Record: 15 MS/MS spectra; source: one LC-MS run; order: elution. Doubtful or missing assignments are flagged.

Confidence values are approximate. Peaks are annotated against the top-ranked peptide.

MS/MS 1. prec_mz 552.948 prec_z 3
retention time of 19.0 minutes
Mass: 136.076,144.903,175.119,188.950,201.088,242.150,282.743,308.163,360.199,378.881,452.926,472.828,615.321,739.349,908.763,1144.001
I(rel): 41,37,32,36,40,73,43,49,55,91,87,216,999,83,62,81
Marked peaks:
mz,ion
175.119,y1+ +R
360.199,y3+ +GQ
615.321,y6+ +PSA
308.163,y6++
242.150,b3+ +AAV
201.088,internal-AE
ID: AAVAEAQATTQPSAGQR
Probability correct: 0.90

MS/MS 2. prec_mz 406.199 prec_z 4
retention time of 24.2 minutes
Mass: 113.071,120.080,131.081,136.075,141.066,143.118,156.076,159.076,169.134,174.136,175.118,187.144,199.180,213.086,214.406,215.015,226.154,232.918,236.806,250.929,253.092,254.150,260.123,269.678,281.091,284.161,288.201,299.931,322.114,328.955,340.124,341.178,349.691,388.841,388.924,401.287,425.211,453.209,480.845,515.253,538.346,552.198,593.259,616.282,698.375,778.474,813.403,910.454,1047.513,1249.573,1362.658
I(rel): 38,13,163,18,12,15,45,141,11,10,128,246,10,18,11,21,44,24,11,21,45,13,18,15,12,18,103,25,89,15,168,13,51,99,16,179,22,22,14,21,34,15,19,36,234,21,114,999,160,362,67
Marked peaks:
mz,ion
175.118,y1+ +R
288.201,y2+ +I
401.287,y3+ +L
538.346,y4+ +H
269.678,y4++
698.375,y5+ +C(cam)
349.691,y5++
813.403,y6+ +D
910.454,y7+ +P
1047.513,y8+ +H
1249.573,y10+ +SD
1362.658,y11+ +I
159.076,b2+ +TG
260.123,b3+ +T
341.178,y5-NH3++
515.253,y8-H2O++
616.282,y10-H2O++
141.066,b2-H2O+
131.081,a2+
213.086,internal-PD
253.092,internal-DH
322.114,internal-SDH-H2O
340.124,internal-SDH
453.209,internal-ISDH
ID: TGTISDHPDC(cam)HLIR
Probability correct: 0.99

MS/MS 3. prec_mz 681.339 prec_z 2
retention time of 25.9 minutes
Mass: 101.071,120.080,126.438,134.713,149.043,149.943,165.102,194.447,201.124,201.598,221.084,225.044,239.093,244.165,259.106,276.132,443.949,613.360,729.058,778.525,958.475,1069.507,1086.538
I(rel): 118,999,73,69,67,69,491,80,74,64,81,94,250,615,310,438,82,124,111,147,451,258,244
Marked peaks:
mz,ion
244.165,y2+ +PK
613.360,y6+
958.475,y9+ +SEE
1086.538,y10+ +Q
276.132,b2+ +FQ
1069.507,y10-NH3+
259.106,b2-NH3+
101.071,Q immonium
120.080,F immonium
ID: FQQSEEGQALPK
Probability correct: 0.90

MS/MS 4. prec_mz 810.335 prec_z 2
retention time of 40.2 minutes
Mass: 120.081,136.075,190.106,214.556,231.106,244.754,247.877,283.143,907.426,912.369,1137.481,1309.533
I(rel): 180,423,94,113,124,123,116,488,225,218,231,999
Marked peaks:
mz,ion
907.426,y7+
1137.481,y9+ +DD
1309.533,y11+ +GD
283.143,a2+
120.081,F immonium
136.075,Y immonium
ID: FYGDDDC(cam)QITETR
Probability correct: 0.90

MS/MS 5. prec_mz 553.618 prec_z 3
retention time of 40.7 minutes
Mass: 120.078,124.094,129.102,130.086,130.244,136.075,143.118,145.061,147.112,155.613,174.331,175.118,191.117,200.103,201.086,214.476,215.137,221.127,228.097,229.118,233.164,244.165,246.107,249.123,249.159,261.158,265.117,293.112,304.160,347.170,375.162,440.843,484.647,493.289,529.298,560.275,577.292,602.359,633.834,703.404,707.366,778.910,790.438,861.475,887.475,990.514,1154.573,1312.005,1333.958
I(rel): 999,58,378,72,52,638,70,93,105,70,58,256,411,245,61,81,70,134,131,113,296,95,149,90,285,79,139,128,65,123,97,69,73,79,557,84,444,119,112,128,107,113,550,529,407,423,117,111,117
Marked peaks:
mz,ion
175.118,y1+ +R
304.160,y2+ +E
602.359,y5+ +GKL
703.404,y6+ +T
790.438,y7+ +S
861.475,y8+ +A
990.514,y9+ +E
577.292,y10++ +Y
633.834,y11++ +I
707.366,y12++ +F
145.061,b2+ +SG
246.107,b3+ +T
228.097,b3-H2O+
375.162,b4-H2O+
136.075,Y immonium
ID: SGTFIYEASTGKLER
Probability correct: 0.99

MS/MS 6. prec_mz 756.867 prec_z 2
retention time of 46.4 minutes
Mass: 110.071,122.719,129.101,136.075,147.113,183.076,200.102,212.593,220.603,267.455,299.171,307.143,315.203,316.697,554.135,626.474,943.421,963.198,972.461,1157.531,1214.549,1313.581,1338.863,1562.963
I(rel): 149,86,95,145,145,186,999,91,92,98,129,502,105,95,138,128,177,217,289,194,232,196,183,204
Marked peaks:
mz,ion
147.113,y1+ +K
307.143,y2+ +C(cam)
972.461,y7+
200.102,b2+ +AQ
299.171,b3+ +V
129.101,y1-H2O+
183.076,b2-NH3+
136.075,Y immonium
ID: AQVNQFQNYIC(cam)K
Probability correct: 0.90

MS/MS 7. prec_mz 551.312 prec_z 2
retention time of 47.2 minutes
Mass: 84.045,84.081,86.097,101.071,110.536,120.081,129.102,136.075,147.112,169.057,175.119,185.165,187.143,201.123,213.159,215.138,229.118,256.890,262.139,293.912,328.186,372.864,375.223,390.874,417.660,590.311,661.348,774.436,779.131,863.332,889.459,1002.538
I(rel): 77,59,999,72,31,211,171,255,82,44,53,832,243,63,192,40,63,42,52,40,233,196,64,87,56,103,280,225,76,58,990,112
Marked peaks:
mz,ion
147.112,y1+ +K
262.139,y2+ +D
375.223,y3+ +I
590.311,y5+ +SQ
661.348,y6+ +A
774.436,y7+ +L
889.459,y8+ +D
1002.538,y9+ +I
213.159,b2+ +VI
328.186,b3+ +D
129.102,y1-H2O+
185.165,a2+
201.123,internal-ID-CO
229.118,internal-ID
84.045,Q-NH3 immonium
84.081,K-NH3 immonium
86.097,L/I immonium
101.071,Q immonium
ID: VIDLASQIDK
Probability correct: 0.99

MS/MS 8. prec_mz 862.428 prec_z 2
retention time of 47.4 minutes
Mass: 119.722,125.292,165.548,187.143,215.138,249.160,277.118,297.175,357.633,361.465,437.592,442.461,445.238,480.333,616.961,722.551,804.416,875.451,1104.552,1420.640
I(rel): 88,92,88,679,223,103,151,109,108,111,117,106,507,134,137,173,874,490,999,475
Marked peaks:
mz,ion
804.416,y7+
875.451,y8+ +A
1104.552,y10+ +TQ
215.138,b2+ +TI
187.143,a2+
277.118,internal-FE
ID: TIFEETQAGTITQER
Probability correct: 0.90

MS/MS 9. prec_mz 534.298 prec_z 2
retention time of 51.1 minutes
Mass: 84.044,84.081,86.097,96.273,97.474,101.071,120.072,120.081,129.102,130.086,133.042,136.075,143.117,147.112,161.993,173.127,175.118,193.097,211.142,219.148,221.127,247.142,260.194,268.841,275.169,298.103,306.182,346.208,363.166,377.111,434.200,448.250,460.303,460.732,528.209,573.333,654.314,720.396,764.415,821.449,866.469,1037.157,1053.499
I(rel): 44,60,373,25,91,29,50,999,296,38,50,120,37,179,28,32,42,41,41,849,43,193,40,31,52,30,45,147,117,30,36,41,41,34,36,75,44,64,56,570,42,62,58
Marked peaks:
mz,ion
147.112,y1+ +K
275.169,y2+ +Q
346.208,y3+ +A
573.333,y5+ +NI
720.396,y6+ +F
821.449,y7+ +T
247.142,b2+ +FV
129.102,y1-H2O+
130.086,y1-NH3+
219.148,a2+
363.166,internal-TFN
84.044,Q-NH3 immonium
84.081,K-NH3 immonium
86.097,L/I immonium
101.071,Q immonium
120.081,F immonium
ID: FVTFNIAQK
Probability correct: 0.99

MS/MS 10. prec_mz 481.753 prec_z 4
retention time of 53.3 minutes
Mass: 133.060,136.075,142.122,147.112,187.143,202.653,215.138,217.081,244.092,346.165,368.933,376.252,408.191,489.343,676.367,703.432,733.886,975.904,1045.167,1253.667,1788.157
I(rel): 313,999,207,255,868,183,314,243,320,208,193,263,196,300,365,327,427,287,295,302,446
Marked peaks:
mz,ion
147.112,y1+ +K
376.252,y3+ +TK
489.343,y4+ +L
703.432,y6+ +DV
676.367,y11++
733.886,y12++ +D
215.138,b2+ +LT
187.143,a2+
217.081,internal-TD
244.092,internal-DQ
136.075,Y immonium
ID: LTDQDYDEIKDVLTKK
Probability correct: 0.90

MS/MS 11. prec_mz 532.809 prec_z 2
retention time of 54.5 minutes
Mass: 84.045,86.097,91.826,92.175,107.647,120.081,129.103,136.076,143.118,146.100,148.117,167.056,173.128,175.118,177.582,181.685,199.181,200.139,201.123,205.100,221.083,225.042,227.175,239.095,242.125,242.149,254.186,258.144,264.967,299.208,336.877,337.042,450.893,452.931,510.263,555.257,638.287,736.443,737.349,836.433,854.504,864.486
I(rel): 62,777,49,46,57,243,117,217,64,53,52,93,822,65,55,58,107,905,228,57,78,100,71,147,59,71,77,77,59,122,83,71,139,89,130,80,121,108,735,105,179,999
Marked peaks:
mz,ion
175.118,y1+ +R
510.263,y4+ +TSF
736.443,y6+ +II
864.486,y8+ +GA
201.123,b2+ +TV
258.144,b3+ +G
173.128,a2+
199.181,internal-II-CO
227.175,internal-II
242.149,internal-GAI
86.097,L/I immonium
120.081,F immonium
ID: TVGAIITSFR
Probability correct: 0.95

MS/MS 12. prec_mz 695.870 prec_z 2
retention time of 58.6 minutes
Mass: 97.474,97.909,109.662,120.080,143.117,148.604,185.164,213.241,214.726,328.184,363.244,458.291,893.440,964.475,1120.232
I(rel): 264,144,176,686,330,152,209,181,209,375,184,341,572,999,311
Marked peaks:
mz,ion
893.440,y9+
964.475,y10+ +A
328.184,b3+ +VLD
185.164,a2+
120.080,F immonium
ID: VLDVAGGTGDIAFR
Probability correct: 0.60
Close rivals: other (0.40)

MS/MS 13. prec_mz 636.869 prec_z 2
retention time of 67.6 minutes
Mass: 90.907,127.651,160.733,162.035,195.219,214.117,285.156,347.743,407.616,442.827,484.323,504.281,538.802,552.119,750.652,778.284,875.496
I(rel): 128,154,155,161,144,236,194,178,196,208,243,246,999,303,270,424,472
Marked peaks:
mz,ion
484.323,y4+
875.496,y7+ +EYV
214.117,b2+ +VN
285.156,b3+ +A
ID: VNALEYVVIPR
Probability correct: 0.90

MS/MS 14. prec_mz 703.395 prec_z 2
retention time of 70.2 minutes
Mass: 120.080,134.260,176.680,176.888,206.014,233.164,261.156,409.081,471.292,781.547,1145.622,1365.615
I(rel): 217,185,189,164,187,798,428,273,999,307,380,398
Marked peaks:
mz,ion
471.292,y4+
261.156,b2+ +IF
1145.622,b10+
233.164,a2+
120.080,F immonium
ID: IFNAFQLTPINK
Probability correct: 0.90

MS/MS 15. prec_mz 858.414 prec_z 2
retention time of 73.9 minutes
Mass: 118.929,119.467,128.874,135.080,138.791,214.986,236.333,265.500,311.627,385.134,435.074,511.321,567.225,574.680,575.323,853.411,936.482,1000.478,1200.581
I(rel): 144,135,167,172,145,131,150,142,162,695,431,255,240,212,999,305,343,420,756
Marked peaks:
mz,ion
575.323,y5+
853.411,y7+ +YD
1000.478,y8+ +F
1200.581,y10+ +SI
511.321,y5-CH4SO+
936.482,y8-CH4SO+
385.134,b4-H2O+
ID: EGDTISIFYDPM(ox)IAK
Probability correct: 0.90

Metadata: The specimen is from Paramecium tetraurelia. The proteins were cleaved with trypsin. Data were collected on timsTOF Pro 2.